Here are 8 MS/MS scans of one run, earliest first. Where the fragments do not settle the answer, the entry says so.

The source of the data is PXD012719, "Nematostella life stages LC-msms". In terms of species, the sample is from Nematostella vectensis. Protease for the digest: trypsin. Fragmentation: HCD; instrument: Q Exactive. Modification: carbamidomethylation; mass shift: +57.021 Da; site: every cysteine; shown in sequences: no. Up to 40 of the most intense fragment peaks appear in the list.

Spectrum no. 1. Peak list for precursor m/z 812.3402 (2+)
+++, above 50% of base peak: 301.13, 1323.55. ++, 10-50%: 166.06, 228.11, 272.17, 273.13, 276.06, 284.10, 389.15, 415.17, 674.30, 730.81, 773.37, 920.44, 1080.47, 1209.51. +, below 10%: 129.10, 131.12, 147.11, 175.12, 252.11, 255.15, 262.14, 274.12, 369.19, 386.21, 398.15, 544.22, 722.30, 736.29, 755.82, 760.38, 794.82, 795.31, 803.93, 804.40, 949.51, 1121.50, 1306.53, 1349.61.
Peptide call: YHNECFVCQNPR
Estimated probability: 0.99
Precursor error: -3.7 ppm | Cleavages seen: 10 of 11 | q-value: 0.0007 | Order not shown by the fragments: C8-Q9
Explained peaks: y1 at 175.12, y2 at 272.17, y3 at 386.21, y5 at 674.30, y6 at 773.37, y7 at 920.44, y8 at 1080.47, y9 at 1209.51, y10 at 1323.55, y11++ at 730.81, b2 at 301.13, b3 at 415.17, b4 at 544.22, y2-NH3 at 255.15, y3-NH3 at 369.19, y10-NH3 at 1306.53, y11-NH3++ at 722.30, b3-NH3 at 398.15, a2 at 273.13, int(HN) at 252.11

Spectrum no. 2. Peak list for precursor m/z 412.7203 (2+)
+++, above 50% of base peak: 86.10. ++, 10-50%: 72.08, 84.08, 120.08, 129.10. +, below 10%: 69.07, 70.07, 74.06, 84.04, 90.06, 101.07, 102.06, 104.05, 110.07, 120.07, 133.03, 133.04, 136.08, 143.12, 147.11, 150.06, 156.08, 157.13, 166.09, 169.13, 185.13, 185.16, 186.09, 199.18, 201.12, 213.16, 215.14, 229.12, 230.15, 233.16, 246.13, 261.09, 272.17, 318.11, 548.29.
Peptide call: no peptide assigned

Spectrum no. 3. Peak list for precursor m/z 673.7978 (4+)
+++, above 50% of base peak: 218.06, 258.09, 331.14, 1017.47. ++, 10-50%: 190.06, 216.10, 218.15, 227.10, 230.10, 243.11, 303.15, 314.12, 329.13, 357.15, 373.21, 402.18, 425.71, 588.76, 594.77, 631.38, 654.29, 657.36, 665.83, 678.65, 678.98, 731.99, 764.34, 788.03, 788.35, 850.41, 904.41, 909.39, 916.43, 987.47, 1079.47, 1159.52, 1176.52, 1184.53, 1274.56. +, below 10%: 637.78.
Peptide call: CGIAPCPEYEKLN[+0.9840]GDHPVCFEAK
Estimated probability: 0.98
Precursor error: -5.4 ppm | Cleavages seen: 11 of 22 | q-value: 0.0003 | Order not shown by the fragments: C1-G2, P7-L12, G14-D15, P17-V18, C19-E21, A22-K23
Explained peaks: y2 at 218.15, y5 at 654.29, y7 at 850.41, y7++ at 425.71, y8 at 987.47, y10 at 1159.52, y11 at 1274.56, y11++ at 637.78, y17++ at 1017.47, y17+++ at 678.65, y18+++ at 731.99, y19+++ at 764.34, b2 at 218.06, b3 at 331.14, b4 at 402.18, a2 at 190.06, a3 at 303.15, int(PE) at 227.10, int(PC-CO) at 230.10, int(PC) at 258.09, int(APC) at 329.13, y17+++ 13C at 678.98

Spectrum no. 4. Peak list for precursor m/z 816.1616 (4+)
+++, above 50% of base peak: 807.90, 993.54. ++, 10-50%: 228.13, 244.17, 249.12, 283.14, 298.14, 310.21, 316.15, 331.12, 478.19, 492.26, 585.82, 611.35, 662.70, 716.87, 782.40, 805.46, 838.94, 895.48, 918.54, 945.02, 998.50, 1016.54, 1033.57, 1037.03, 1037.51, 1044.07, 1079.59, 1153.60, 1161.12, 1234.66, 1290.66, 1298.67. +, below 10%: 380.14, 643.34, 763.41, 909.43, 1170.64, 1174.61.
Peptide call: DVTFSNEFYATPVLITTAHHTTNLQTNPK picked at isotope +1
Estimated probability: 0.95
Cleavages seen: 13 of 28 | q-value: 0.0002 | Order not shown by the fragments: D1-T3, F4-F8, T16-A18, T21-N27, P28-K29
Explained peaks: y2 at 244.17, y9 at 1016.54, y10 at 1153.60, y11 at 1290.66, y14++ at 782.40, y15++ at 838.94, y16++ at 895.48, y17++ at 945.02, y18++ at 993.54, y18+++ at 662.70, y19++ at 1044.07, y20++ at 1079.59, y21++ at 1161.12, b3 at 316.15, b3-H2O at 298.14, int(NL) at 228.13, int(TF) at 249.12, int(PVL) at 310.21, int(SNE) at 331.12, int(FSNE) at 478.19

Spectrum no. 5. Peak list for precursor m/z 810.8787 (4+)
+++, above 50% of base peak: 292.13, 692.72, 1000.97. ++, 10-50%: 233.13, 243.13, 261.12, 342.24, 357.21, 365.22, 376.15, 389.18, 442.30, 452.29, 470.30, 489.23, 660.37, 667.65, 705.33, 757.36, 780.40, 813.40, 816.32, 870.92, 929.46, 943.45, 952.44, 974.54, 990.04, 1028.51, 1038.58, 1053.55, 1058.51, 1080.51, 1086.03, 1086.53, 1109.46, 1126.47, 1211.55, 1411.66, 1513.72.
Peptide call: YQFSEANTQGLPYDLTSIMHYENTAFAK picked at isotope +1
Estimated probability: 0.85
Close rivals: YQFSEAN[+0.9840]TQGLPYDLTSIMHYENTAFAK (prob. 0.05)
Cleavages seen: 13 of 27 | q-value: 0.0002 | Order not shown by the fragments: Y1-Q2, F3-Q9, L15-T16, S17-I18, E22-A25, F26-K28
Explained peaks, assuming the first: y3 at 365.22, y7 at 780.40, y8 at 943.45, y9 at 1080.51, y10 at 1211.55, y12 at 1411.66, y14++ at 813.40, y15++ at 870.92, y16++ at 952.44, y17++ at 1000.97, y17+++ at 667.65, y19++ at 1086.03, b2 at 292.13, b10 at 1126.47, b10-NH3 at 1109.46, int(PY-CO) at 233.13, int(PY) at 261.12, int(PYD) at 376.15, int(LPYD) at 489.23, y19++ 13C at 1086.53

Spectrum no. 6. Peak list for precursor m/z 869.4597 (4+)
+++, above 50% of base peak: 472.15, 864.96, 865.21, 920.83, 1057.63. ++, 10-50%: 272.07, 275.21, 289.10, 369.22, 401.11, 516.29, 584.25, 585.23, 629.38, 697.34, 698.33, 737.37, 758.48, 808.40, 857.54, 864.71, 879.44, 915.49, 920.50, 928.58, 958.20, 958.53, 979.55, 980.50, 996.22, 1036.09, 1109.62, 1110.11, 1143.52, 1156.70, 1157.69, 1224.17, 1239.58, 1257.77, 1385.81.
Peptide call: QCEALLGQQDLFLSKEEVGATVEAVQELIKK picked at isotope +1
Estimated probability: 0.95
Cleavages seen: 15 of 30 | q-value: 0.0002 | Order not shown by the fragments: Q1-C2, E3-L5, G7-D10, S14-V18, G19-A20, Q26-I29
Explained peaks: y2 at 275.21, y6 at 758.48, y7 at 857.54, y8 at 928.58, y9 at 1057.63, y10 at 1156.70, y11++ at 629.38, y13 at 1385.81, y18++ at 979.55, y19++ at 1036.09, y20++ at 1109.62, y25+++ at 920.50, y26+++ at 958.20, b2 at 289.10, b10 at 1143.52, b2-NH3 at 272.07, b3-NH3 at 401.11, b4-NH3 at 472.15, b5-H2O at 584.25, b5-NH3 at 585.23, b6-H2O at 697.34, b6-NH3 at 698.33, b11-NH3 at 1239.58, precursor-H2O++++ at 864.71, precursor-NH3++++ at 864.96, precursor-NH3++++ 13C at 865.21, y25+++ 13C at 920.83, y26+++ 13C at 958.53

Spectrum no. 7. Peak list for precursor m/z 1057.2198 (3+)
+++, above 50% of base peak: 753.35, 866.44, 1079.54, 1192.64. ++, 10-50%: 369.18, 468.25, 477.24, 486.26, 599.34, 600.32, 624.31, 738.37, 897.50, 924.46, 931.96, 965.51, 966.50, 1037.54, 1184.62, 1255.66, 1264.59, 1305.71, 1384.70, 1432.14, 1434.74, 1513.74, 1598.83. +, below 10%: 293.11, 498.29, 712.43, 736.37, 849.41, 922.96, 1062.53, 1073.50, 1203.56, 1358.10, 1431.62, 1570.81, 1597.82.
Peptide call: TPTSVIINAMGKEEVYEILNVLEFNSTR picked at isotope +2
Estimated probability: 0.99
Cleavages seen: 15 of 27 | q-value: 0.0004 | Order not shown by the fragments: T1-V5, N8-A9, M10-E14, N25-R28
Explained peaks: y4 at 477.24, y5 at 624.31, y6 at 753.35, y7 at 866.44, y8 at 965.51, y9 at 1079.54, y10 at 1192.64, y11 at 1305.71, y12 at 1434.74, y13 at 1597.82, b5 at 486.26, b6 at 599.34, b7 at 712.43, b9 at 897.50, b14++ at 736.37, b15 at 1570.81, b17++ at 931.96, y7-NH3 at 849.41, y9-NH3 at 1062.53, b4-H2O at 369.18, b5-H2O at 468.25, b17-H2O++ at 922.96, int(YE) at 293.11, int(PTSVI) at 498.29, y13 13C at 1598.83

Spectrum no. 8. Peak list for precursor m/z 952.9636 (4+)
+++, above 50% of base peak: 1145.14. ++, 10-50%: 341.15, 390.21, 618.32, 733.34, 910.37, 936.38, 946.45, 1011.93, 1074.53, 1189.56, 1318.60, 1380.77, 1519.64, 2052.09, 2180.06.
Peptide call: TLPYLVSNVIELLDVDPQDYAEEDGANVDLDSQR picked at isotope +3
Estimated probability: 0.40
Close rivals: TLPYLVSNVIELLDVDPQ[+0.9840]DYAEEDGANVDLDSQR picked at isotope +2 (prob. 0.15); TLPYLVSN[+0.9840]VIELLDVDPQDYAEEDGANVDLDSQR picked at isotope +2 (prob. 0.05)
Explained peaks, assuming the first: y3 at 390.21, y5 at 618.32, y6 at 733.34, y8 at 946.45, y10 at 1074.53, y11 at 1189.56, y12 at 1318.60, int(DPQ) at 341.15